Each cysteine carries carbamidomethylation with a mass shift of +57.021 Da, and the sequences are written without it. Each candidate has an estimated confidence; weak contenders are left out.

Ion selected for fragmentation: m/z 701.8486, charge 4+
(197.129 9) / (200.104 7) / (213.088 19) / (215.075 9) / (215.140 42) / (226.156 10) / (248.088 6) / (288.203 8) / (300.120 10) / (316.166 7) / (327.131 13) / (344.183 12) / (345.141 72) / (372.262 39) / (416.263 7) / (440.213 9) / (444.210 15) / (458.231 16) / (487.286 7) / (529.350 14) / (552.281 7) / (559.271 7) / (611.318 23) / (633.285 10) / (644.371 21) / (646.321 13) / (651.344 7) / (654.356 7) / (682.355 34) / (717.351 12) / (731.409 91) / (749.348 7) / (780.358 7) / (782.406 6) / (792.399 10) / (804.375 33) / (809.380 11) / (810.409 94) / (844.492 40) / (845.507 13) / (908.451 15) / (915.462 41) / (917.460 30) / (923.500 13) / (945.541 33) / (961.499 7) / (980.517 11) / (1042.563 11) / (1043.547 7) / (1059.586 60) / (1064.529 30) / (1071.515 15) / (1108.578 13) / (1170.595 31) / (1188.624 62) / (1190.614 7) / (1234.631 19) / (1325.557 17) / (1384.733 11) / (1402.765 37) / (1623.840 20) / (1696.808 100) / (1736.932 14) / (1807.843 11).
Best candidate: ERVPEAQLGQPSDYGLFLSDDDPKK
Reliability: 99%
Also possible: none
Elemental formula: C123H190N32O43
Calculated monoisotopic mass: 2803.3665 Da
Precursor mass error: -0.4 ppm
Share of listed intensity explained: 36%
Protein: Talin-1 isoform X1 (tln1, A0A8M2B1K5)
Fragment matches:
(197.129 9) = unassigned / (200.104 7) = unassigned / (213.088 19) = unassigned / (215.075 9) = unassigned / (215.140 42) = unassigned / (226.156 10) = unassigned / (248.088 6) = unassigned / (288.203 8) = unassigned / (300.120 10) = int(PSD) / (316.166 7) = unassigned / (327.131 13) = unassigned / (344.183 12) = unassigned / (345.141 72) = unassigned / (372.262 39) = y3 / (416.263 7) = unassigned / (440.213 9) = unassigned / (444.210 15) = unassigned / (458.231 16) = unassigned / (487.286 7) = y4 / (529.350 14) = unassigned / (552.281 7) = unassigned / (559.271 7) = unassigned / (611.318 23) = b5 / (633.285 10) = int(PSDYGL) / (644.371 21) = unassigned / (646.321 13) = unassigned / (651.344 7) = unassigned / (654.356 7) = a6 / (682.355 34) = b6 / (717.351 12) = y6 / (731.409 91) = unassigned / (749.348 7) = unassigned / (780.358 7) = unassigned / (782.406 6) = unassigned / (792.399 10) = b7-H2O / (804.375 33) = y7 / (809.380 11) = unassigned / (810.409 94) = b7 / (844.492 40) = unassigned / (845.507 13) = unassigned / (908.451 15) = unassigned / (915.462 41) = unassigned / (917.460 30) = y8 / (923.500 13) = b8 / (945.541 33) = unassigned / (961.499 7) = unassigned / (980.517 11) = b9 / (1042.563 11) = unassigned / (1043.547 7) = unassigned / (1059.586 60) = unassigned / (1064.529 30) = y9 / (1071.515 15) = unassigned / (1108.578 13) = b10 / (1170.595 31) = unassigned / (1188.624 62) = unassigned / (1190.614 7) = unassigned / (1234.631 19) = y11 / (1325.557 17) = unassigned / (1384.733 11) = unassigned / (1402.765 37) = unassigned / (1623.840 20) = unassigned / (1696.808 100) = y15 / (1736.932 14) = unassigned / (1807.843 11) = y16-NH3.

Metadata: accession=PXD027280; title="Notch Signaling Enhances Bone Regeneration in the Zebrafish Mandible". Taxonomy: Danio rerio. Recorded for this sample: material: regenerating mandible tissue. Enzymatic digestion was performed using trypsin. Instrument of acquisition: Q Exactive HF. Fragment peaks have been charge-reduced to 1+ wherever their charge could be determined.